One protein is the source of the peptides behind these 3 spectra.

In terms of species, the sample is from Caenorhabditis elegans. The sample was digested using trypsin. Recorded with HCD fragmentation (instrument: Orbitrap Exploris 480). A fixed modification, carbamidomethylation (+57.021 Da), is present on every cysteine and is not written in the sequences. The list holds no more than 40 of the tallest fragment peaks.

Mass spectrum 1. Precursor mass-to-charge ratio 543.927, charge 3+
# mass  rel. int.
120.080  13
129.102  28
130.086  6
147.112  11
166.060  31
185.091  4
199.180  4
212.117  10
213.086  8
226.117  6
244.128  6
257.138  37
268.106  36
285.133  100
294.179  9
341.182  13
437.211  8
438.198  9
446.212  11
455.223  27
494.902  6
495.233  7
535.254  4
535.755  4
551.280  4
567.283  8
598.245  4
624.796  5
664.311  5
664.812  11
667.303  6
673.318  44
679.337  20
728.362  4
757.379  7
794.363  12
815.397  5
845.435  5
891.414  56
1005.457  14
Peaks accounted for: 147.112 [y1 +K]; 294.179 [y2 +F]; 551.280 [y4 +EQ]; 679.337 [y6 +GA]; 794.363 [y7 +D]; 891.414 [y8 +P]; 446.212 [y8^2+]; 1005.457 [y9 +N]; 567.283 [y10^2+ +K]; 624.796 [y11^2+ +D]; 673.318 [y12^2+ +P]; 494.902 [y13^3+ +H]; 285.133 [b2 +FH]; 129.102 [y1-18]; 130.086 [y1-17]; 664.311 [y12-18^2+]; 664.812 [y12-17^2+]; 257.138 [a2]; 185.091 [int(PD-28)]; 213.086 [int(PD)]; 244.128 [int(DK)]; 341.182 [int(PDK)]; 455.223 [int(PDKN)]; 598.245 [int(PDGAEQ)]; 667.303 [int(PDKNPD)]; 120.080 [imm. F]; 495.233 [y13^3+ 13C]
Top hit: FHPDKNPDGAEQFK, probability 0.99

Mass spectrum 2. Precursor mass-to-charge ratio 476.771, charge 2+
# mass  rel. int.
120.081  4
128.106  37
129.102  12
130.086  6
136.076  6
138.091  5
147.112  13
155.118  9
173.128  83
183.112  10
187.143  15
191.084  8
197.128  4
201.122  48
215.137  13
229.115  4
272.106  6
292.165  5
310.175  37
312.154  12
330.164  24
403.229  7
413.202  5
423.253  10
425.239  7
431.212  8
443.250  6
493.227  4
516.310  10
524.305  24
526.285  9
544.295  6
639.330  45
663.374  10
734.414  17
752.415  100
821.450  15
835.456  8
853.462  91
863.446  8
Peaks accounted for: 147.112 [y1 +K]; 310.175 [y2 +Y]; 423.253 [y3 +L]; 524.305 [y4 +T]; 639.330 [y5 +D]; 752.415 [y6 +L]; 853.462 [y7 +T]; 201.122 [b2 +VT]; 129.102 [y1-18]; 130.086 [y1-17]; 292.165 [y2-18]; 835.456 [y7-18]; 183.112 [b2-18]; 173.128 [a2]; 187.143 [int(TL-28)]; 197.128 [int(TL-18)]; 215.137 [int(TL)]; 229.115 [int(LD)]; 312.154 [int(TLD-18)]; 330.164 [int(TLD)]; 431.212 [int(TLDT)]; 443.250 [int(LDTL)]; 493.227 [int(DTLY)]; 136.076 [imm. Y]
Top hit: VTLDTLYK, probability 0.99

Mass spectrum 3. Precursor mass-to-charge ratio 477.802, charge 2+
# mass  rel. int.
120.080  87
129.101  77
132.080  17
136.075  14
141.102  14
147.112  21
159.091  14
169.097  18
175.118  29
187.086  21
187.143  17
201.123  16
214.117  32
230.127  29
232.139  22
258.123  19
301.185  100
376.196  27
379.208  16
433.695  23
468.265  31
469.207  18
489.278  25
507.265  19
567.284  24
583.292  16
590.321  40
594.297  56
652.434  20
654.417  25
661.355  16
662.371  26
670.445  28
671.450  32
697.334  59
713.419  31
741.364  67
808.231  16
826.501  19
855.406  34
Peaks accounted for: 147.112 [y1 +K]; 301.185 [y3 +PG]; 713.419 [y7]; 826.501 [y8 +L]; 654.417 [b6]; 129.101 [y1-18]
Top hit: KLADLLPGK, probability 0.99

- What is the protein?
  DNaJ domain (Prokaryotic heat shock protein) (dnj-12, O45502).

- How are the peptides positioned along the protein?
  FHPDKNPDGAEQFK (33-46), VTLDTLYK (115-122), KLADLLPGK (341-349).

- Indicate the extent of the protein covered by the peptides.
  Covered residues: 31/402 (8%).